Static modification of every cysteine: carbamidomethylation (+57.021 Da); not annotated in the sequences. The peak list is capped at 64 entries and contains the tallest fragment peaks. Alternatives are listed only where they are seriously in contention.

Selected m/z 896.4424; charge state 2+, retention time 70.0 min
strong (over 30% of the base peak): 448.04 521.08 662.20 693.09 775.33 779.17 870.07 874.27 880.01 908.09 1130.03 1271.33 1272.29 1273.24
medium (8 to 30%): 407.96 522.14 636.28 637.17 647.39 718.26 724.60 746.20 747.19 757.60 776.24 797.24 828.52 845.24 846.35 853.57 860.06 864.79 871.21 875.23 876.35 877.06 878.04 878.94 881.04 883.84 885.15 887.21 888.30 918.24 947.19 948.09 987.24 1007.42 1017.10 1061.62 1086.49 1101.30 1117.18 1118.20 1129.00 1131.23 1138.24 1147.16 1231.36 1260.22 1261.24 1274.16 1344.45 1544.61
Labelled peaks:
mz,ion
448.04,y4
662.20,y6 +TI
775.33,y7 +I
874.27,y8 +V
1271.33,y12
636.28,y12²⁺
693.09,y13²⁺ +L
407.96,b3 +N[Deamidated]YE
521.08,b4 +L
918.24,b8
1017.10,b9 +V
1231.36,b11 +IT
1344.45,b12 +I
887.21,p-H2O²⁺
522.14,b4 13C
776.24,y7 13C
875.23,y8 13C
1272.29,y12 13C
Peptide: N[Deamidated]YELPDGQVITIGSER (95%)
Modifications: deamidation on N1
Theoretical neutral mass: 1790.8687 Da
Backbone bonds with an ion: 7 of 15
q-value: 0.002
Precursor neutral mass: 1790.870 Da

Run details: The digestion used trypsin. For these spectra the fragmentation method was CID. Expect fragment mass errors of up to 0.5 m/z.